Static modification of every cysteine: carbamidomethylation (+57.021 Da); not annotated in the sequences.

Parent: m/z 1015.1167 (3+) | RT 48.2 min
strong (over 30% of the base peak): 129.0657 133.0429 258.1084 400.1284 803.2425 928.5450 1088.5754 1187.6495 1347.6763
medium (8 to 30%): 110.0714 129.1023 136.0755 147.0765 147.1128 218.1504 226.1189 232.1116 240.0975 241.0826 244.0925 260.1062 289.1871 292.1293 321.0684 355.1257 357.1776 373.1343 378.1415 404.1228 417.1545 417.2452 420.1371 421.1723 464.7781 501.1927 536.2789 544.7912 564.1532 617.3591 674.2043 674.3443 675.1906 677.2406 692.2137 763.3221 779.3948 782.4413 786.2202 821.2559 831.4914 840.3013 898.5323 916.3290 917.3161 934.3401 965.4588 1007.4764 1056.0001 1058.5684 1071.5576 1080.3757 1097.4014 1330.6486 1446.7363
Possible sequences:
#1 EQCCNELYQEDQVCVCPTLK[Lactyl]QAAK | leaning
Peak annotations: 129.10 y1-H2O+, 133.04 immonium C(cam), 136.08 immonium Y, 147.11 y1+, 218.15 y2+, 232.11 internal VC-CO, 240.10 b2-H2O+, 241.08 b2-NH3+, 244.09 internal NE, 258.11 b2+, 260.11 internal VC, 289.19 y3+, 292.13 internal YQ, 321.07 internal CC, 355.13 internal QED-H2O, 357.18 internal NEL, 373.13 internal QED, 400.13 b3-H2O+, 404.12 internal CNE, 417.25 y4+, 420.14 internal CVC, 421.17 internal YQE, 464.78 y8++, 501.19 internal QEDQ, 536.28 y9-NH3++, 544.79 y9++, 564.15 internal CCNE, 617.36 y5+, 674.20 b5-H2O+, 674.34 y11++, 675.19 b5-NH3+, 692.21 b5+, 779.39 y13-NH3++, 803.24 b6-H2O+, 821.26 b6+, 831.49 y7+, 916.33 b7-H2O+, 917.32 b7-NH3+, 928.55 y8+, 934.34 b7+, 965.46 y16-NH3++, 1071.56 y9-NH3+, 1080.38 b8-NH3+, 1088.58 y9+, 1097.40 b8+, 1187.65 y10+, 1330.65 y11-NH3+, 1347.68 y11+, 1446.74 y12+

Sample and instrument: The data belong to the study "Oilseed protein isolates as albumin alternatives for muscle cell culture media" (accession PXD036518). Sample details: organism: Brassica napus; material: rapeseed protein isolate; extract: alkaline extraction, acid precipitation, soluble at pH 7.2, ultrafiltration 3 kDa. Digestion protease: trypsin. These are HCD spectra acquired on Orbitrap Exploris 480.